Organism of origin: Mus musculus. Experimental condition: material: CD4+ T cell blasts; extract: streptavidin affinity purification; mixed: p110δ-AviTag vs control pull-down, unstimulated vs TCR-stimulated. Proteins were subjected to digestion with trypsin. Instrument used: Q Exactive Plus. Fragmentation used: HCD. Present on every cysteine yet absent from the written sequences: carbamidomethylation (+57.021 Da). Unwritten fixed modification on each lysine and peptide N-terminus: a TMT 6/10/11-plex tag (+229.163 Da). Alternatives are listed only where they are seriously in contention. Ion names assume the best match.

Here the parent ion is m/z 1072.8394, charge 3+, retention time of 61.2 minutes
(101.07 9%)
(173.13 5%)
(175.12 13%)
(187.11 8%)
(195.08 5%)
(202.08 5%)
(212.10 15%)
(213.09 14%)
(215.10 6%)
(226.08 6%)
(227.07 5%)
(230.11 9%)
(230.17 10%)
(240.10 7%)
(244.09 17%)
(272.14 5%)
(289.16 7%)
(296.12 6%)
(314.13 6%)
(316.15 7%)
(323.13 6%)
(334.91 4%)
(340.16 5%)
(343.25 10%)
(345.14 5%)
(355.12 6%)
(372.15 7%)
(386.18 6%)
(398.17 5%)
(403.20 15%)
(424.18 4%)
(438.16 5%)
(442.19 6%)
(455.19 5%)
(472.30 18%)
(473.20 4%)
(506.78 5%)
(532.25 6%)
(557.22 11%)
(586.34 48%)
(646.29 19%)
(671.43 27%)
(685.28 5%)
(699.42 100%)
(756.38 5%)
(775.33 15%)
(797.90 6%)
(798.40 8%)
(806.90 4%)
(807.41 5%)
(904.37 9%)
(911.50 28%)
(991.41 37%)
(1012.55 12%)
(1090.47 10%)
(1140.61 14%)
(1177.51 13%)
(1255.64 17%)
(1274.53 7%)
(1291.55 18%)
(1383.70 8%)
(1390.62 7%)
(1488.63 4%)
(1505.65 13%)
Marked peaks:
- y1, 175.12
- y2, 289.16
- y3, 403.20
- y4, 532.25
- y5, 646.29
- y6, 775.33
- y7, 904.37
- y8, 991.41
- y9, 1090.47
- y10, 1177.51
- y11, 1291.55
- y12, 1390.62
- y13, 1505.65
- b1, 343.25
- b2, 472.30
- b3, 586.34
- b4, 699.42
- b6, 911.50
- b7, 1012.55
- b8, 1140.61
- b9, 1255.64
- b10, 1383.70
- y2-NH3, 272.14
- y3-NH3, 386.18
- y11-NH3, 1274.53
- y13-NH3, 1488.63
- a4, 671.43
- int. SV, 187.11
- int. NS, 202.08
- int. TQ-H2O, 212.10
- int. PD, 213.09
- int. VD, 215.10
- int. EN-H2O, 226.08
- int. TQ, 230.11
- int. EN, 244.09
- int. PDT-H2O, 296.12
- int. PDT, 314.13
- int. TVD, 316.15
- int. DTQ, 345.14
- int. QDQ, 372.15
- int. PDTQ, 442.19
- int. TQDQ, 473.20
- int. PDTQD, 557.22
- int. PDTQDQ, 685.28
- imm(Q), 101.07
- tag ion, 230.17
Possible identities:
1. LENLPDTQDQQTVDVNSVSEENENNR [99%]
Chemical formula: C127[13C]4H211N38[15N]O55
Precursor error: -1.7 ppm
Matched intensity: 87%
Bonds covered: 22 of 25
Source protein: STE20-like serine/threonine-protein kinase (Slk, O54988)
Residues: 428-453
Protein's organism: Mus musculus
Precursor neutral mass: 3215.496 Da
Residues whose order the peaks leave open: P5-D6, Q11-V13